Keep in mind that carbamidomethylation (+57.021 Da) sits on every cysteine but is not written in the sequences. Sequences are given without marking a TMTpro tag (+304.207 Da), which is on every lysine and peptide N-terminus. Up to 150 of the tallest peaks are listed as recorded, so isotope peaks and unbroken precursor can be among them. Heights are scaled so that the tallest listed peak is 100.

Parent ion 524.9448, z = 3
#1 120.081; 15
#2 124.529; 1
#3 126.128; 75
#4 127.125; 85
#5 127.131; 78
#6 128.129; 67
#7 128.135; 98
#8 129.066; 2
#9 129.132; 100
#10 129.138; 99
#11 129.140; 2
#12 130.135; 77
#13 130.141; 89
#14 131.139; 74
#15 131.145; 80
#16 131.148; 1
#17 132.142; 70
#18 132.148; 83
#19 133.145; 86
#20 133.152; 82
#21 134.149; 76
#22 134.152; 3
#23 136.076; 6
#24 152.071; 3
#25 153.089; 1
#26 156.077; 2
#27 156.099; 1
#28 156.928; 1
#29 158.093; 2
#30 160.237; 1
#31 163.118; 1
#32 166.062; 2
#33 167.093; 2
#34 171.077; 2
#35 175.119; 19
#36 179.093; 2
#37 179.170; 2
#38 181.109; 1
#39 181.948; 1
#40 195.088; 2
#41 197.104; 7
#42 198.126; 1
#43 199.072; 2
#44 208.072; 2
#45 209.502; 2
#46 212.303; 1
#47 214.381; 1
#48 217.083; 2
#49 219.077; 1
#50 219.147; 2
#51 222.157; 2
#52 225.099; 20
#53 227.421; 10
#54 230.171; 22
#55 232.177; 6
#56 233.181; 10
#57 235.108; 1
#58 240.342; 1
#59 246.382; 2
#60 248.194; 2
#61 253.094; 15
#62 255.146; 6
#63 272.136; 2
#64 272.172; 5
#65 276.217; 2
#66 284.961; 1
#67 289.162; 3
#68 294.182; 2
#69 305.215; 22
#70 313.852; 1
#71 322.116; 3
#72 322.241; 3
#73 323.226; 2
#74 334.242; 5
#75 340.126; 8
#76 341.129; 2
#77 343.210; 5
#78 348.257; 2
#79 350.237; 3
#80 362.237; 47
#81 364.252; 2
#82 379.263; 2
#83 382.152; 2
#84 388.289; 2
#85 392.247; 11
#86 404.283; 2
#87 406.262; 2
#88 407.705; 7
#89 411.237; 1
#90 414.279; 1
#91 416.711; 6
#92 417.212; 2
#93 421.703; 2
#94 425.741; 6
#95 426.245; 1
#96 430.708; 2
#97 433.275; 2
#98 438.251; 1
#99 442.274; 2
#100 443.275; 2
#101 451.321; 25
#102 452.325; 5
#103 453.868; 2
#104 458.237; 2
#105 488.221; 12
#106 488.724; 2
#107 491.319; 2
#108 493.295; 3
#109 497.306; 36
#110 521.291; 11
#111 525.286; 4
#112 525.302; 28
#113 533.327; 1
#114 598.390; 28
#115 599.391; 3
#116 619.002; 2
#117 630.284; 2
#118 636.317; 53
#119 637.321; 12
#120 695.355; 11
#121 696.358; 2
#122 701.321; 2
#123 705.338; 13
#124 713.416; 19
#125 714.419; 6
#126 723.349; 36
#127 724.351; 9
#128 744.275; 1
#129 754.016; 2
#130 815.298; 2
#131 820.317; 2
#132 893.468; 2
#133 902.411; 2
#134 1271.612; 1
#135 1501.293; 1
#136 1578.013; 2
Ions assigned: 451.32 y1, 598.39 y2, 713.42 y3, 425.74 y4 2+, 392.25 b1, 521.29 b2, 636.32 b3, 723.35 b4, 430.71 b5 2+, 488.22 b6 2+, 705.34 b4-H2O, 421.70 b5-H2O 2+, 364.25 a1, 493.30 a2, 695.36 a4, 322.12 internal DSH-H2O, 340.13 internal DSH, 120.08 imm F, 305.22 cleaved tag, 126.13 reporter ion, 127.13 reporter ion, 127.13 reporter ion, 128.13 reporter ion, 128.14 reporter ion, 129.13 reporter ion, 129.14 reporter ion, 129.14 reporter ion, 130.14 reporter ion, 130.14 reporter ion, 131.14 reporter ion, 131.15 reporter ion, 131.15 reporter ion, 132.14 reporter ion, 132.15 reporter ion, 133.15 reporter ion, 133.15 reporter ion, 134.15 reporter ion, 134.15 reporter ion, 341.13 internal DSH isotope, 426.25 y4 2+ isotope, 452.33 y1 isotope, 488.72 b6 2+ isotope, 599.39 y2 isotope, 637.32 b3 isotope, 696.36 a4 isotope, 714.42 y3 isotope, 724.35 b4 isotope
Proposed peptide: SEDSHDFK
Chance of being right: 0.99
Modified residues: only the fixed ones | Formula: C56[13C]14H107N13[15N]4O23 | Error: +3.1 ppm | Intensity explained: 81% | Bonds covered: 7 of 7

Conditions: The sample under study is from Rattus norvegicus. The digestion used trypsin. Fragment spectra were generated by HCD and measured on Orbitrap Fusion.